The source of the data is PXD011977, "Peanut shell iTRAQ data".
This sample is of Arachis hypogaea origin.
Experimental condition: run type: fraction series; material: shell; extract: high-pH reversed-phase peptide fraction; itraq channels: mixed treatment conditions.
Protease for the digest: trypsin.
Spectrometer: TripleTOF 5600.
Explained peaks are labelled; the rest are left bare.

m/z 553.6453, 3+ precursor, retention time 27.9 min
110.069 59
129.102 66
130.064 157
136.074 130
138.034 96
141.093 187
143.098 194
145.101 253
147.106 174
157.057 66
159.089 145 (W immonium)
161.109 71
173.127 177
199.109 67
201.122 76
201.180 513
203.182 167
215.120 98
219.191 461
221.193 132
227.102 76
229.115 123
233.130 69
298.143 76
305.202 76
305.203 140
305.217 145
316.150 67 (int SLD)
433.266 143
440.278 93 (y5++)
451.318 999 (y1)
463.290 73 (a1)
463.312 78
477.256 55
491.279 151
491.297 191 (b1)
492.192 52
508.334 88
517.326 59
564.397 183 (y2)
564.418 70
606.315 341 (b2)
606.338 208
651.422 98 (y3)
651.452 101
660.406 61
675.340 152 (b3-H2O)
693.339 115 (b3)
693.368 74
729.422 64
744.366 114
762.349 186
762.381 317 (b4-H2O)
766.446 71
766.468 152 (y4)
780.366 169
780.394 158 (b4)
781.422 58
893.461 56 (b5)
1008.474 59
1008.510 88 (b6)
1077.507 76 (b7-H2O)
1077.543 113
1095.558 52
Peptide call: [iTRAQ8plex]-WDSSLDSLK[iTRAQ8plex] (high)
Modified residues: an iTRAQ 8-plex tag on the N-terminus and an iTRAQ 8-plex tag on K9
Theoretical neutral mass: 1657.9137 Da
Precursor error: +0.2 ppm
Order not fixed by the main ion series: none